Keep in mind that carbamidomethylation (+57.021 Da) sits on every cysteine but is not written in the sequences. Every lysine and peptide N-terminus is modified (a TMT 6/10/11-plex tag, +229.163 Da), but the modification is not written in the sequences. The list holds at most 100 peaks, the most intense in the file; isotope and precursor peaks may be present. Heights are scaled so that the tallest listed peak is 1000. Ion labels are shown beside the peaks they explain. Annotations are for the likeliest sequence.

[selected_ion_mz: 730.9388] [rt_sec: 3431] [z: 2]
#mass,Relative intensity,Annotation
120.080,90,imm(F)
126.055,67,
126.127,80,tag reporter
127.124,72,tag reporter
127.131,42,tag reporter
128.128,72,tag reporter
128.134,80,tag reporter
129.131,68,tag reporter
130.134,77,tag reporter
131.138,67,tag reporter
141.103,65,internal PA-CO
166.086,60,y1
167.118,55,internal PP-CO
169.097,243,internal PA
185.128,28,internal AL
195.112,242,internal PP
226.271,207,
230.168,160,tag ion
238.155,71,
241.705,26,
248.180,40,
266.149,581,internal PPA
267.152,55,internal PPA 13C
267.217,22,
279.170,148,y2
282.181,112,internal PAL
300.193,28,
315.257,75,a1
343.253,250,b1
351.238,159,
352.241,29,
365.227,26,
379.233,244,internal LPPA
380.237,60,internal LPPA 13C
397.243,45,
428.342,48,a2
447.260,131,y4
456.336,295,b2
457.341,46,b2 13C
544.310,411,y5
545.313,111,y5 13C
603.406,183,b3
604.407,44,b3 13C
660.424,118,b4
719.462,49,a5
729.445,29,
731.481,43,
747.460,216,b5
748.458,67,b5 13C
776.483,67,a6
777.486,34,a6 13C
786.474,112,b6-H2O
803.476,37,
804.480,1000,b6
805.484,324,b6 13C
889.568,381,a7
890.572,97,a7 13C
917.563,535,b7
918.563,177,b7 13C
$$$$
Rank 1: LLFGSGLPPALF
Estimated probability: 0.99
Modified residues: only the fixed ones | Elemental formula: C70[13C]4H114N13[15N]O16 | Precursor error: -0.8 ppm | Share of listed intensity explained: 90% | Cleavages seen: 10 of 11 | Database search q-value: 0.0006 | Protein match: Proteasome assembly chaperone 2 (PSMG2, Q969U7) | Protein positions: 253-264 | Protein's organism: Homo sapiens

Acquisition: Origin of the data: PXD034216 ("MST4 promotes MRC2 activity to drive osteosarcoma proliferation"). The sample is from Homo sapiens. Conditions of this sample: strain: SaOS-2; material: osteosarcoma cells; tmt mix: MST4 overexpression and empty vector control, three replicates each. Proteins were digested with trypsin. Tandem mass spectra were obtained on Orbitrap Fusion by means of HCD fragmentation.